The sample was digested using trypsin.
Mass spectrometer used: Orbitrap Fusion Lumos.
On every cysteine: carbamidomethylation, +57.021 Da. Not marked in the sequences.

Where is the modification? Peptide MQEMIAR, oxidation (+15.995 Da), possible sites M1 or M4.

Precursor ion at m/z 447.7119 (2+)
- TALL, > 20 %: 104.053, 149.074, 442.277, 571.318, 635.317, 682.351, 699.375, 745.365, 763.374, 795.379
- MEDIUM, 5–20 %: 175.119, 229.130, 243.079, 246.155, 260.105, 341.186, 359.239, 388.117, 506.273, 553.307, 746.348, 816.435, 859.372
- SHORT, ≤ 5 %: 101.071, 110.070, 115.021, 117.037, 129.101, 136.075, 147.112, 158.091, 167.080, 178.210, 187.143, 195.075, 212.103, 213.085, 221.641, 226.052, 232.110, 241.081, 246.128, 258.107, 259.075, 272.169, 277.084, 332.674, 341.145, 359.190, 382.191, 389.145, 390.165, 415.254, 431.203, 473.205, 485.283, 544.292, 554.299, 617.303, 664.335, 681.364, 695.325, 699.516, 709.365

Answer: M4 (MQEM(ox)IAR). Fits M4, not M1: b2 at 260.105, y5 at 635.317 and y6 at 763.374.

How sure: firm
Assigned peaks: 101.07 is imm Q | 104.05 is imm M | 158.09 is y1-NH3 | 175.12 is y1 | 229.13 is y2-NH3 | 232.11 is a2 | 243.08 is b2-NH3 | 246.16 is y2 | 258.11 is internal-QE | 259.08 is internal-EM(ox)-H2O | 260.11 is b2 | 277.08 is internal-EM(ox) | 359.24 is y3 | 382.19 is y6++ | 389.15 is b3 | 390.17 is internal-EM(ox)I | 442.28 is y4-CH4SO | 506.27 is y4 | 571.32 is y5-CH4SO | 617.30 is y5-H2O | 635.32 is y5 | 699.38 is y6-CH4SO | 745.37 is y6-H2O | 746.35 is y6-NH3 | 763.37 is y6